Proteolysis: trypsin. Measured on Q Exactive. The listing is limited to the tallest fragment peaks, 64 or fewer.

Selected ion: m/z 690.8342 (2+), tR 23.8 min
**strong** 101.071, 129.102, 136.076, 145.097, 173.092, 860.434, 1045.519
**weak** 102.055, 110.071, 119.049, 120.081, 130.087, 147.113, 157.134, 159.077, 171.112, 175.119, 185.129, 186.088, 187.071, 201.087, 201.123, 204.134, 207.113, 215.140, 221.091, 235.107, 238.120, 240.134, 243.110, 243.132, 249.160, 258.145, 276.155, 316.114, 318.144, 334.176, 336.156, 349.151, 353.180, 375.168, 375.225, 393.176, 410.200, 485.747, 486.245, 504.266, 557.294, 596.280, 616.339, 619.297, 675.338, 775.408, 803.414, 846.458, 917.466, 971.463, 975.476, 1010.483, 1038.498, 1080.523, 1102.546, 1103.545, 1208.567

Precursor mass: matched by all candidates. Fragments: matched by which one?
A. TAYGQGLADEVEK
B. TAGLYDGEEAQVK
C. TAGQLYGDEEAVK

Answer: A
The matched b and y ions number 11 for A, 3 for B and 3 for C.

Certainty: 0.99
Interpreted peaks: 101.071 immonium Q, 102.055 immonium E, 129.102 y1-H2O, 130.087 y1-NH3, 136.076 immonium Y, 145.097 a2, 147.113 y1, 157.134 LA-CO internal, 159.077 AD-CO internal, 171.112 GL internal, 173.092 b2, 185.129 LA internal, 186.088 GQ internal, 187.071 AD internal, 207.113 AY-CO internal, 221.091 YG internal, 235.107 AY internal, 243.110 GQG internal, 258.145 y2-H2O, 276.155 y2, 316.114 ADE internal, 318.144 b3-H2O, 336.156 b3, 349.151 YGQ internal, 375.168 b4-H2O, 375.225 y3, 393.176 b4, 485.747 y9-H2O++, 504.266 y4, 596.280 y11-NH3++, 619.297 y5, 803.414 y7, 860.434 y8, 971.463 y9-NH3, 1045.519 y10